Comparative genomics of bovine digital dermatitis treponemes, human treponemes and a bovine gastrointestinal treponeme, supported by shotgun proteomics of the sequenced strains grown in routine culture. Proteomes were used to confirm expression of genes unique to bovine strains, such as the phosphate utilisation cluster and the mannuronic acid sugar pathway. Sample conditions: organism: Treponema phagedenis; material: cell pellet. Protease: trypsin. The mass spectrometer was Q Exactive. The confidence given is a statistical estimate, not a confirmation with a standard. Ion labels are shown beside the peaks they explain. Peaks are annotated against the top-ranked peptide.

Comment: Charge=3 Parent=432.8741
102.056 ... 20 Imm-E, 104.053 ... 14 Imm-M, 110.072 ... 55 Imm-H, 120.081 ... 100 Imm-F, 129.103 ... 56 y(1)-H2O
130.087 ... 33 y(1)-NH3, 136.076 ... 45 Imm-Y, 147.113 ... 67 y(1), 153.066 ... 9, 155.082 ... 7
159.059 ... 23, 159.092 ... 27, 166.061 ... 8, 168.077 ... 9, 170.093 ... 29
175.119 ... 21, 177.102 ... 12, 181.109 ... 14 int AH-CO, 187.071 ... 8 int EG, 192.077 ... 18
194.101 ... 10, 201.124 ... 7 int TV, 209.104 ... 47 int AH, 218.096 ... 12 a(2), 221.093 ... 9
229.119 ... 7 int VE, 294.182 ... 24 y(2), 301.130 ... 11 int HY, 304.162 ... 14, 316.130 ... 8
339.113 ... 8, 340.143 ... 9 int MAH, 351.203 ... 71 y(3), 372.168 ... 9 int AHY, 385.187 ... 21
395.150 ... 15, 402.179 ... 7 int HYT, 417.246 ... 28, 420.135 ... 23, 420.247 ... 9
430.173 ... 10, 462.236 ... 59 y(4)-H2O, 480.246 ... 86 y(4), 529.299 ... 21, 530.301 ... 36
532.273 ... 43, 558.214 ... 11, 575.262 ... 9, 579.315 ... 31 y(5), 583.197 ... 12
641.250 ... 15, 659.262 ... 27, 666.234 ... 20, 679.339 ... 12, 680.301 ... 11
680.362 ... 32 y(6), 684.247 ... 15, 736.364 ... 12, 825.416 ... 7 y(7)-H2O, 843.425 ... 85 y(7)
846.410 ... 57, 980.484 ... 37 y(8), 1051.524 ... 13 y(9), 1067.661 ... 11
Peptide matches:
#1 NMAHYTVEGFK, near certain
Modifications: none
Calculated mass: 1295.5969 Da
Bond coverage: 9 of 10
Precursor neutral mass: 1295.600 Da
Probable co-eluting peptide: QGFDIER [z=2] - y(1) 175.119, y(2) 304.162, y(3) 417.246, y(4) 532.273, y(5) 679.339, y(6) 736.364